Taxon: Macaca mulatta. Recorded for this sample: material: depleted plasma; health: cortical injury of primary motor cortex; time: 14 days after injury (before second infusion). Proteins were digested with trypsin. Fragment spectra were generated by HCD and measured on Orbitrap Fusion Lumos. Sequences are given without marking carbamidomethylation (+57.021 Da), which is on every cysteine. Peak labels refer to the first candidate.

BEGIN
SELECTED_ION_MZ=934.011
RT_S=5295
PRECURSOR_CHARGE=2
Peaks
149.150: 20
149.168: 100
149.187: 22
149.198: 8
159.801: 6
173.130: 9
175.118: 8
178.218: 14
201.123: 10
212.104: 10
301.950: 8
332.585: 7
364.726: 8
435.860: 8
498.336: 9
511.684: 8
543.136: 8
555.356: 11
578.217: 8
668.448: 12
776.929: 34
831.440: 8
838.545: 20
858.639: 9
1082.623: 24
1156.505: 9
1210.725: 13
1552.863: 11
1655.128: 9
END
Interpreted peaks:
175.118,y1
498.336,y4
555.356,y5
668.448,y6
838.545,y8
1082.623,y10
1210.725,y11
1552.863,y14
776.929,y14++
201.123,b2
173.130,a2
Likeliest peptide: TVNPNMKEDGILGPIIR
Chance of being right: 0.99
Mods: none | Chemical formula: C81H139N23O25S | Matched intensity: 37% | Bonds covered: 9 of 16 | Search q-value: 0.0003 | Order taken from the database: T1-V2, P4-M6, E8-D9, G10-I11, P14-I16